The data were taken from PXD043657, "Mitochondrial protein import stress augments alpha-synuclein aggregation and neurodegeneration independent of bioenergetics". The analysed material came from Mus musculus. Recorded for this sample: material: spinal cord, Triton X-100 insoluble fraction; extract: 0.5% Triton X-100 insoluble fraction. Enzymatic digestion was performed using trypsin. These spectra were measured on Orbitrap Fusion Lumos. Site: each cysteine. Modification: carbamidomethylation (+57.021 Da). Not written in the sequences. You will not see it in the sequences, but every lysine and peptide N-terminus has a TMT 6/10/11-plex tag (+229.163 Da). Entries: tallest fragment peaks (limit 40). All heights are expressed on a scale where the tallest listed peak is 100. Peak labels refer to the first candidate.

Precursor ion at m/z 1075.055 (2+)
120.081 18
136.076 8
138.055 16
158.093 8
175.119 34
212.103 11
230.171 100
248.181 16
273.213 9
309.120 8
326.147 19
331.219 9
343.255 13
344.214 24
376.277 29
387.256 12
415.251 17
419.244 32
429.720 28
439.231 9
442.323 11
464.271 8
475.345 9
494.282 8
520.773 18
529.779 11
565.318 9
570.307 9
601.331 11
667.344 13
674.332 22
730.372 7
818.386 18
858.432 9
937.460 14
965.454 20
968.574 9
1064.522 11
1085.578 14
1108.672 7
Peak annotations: 175.119: y1+, 419.244: y3+, 1085.578: y9+, 344.214: b1+, 415.251: b2+, 674.332: b5+, 818.386: b7+, 965.454: b8+, 1064.522: b9+, 158.093: y1-NH3+, 387.256: a2+, 937.460: a8+, 326.147: internal PNN, 439.231: internal PNNI, 667.344: internal PNNILD, 120.081: imm F, 230.171: whole tag
Assignment: NASGDSGFVPNNILDIMR 90%
PTMs: only the fixed ones; Bond coverage: 8 of 17; Protein's organism: Mus musculus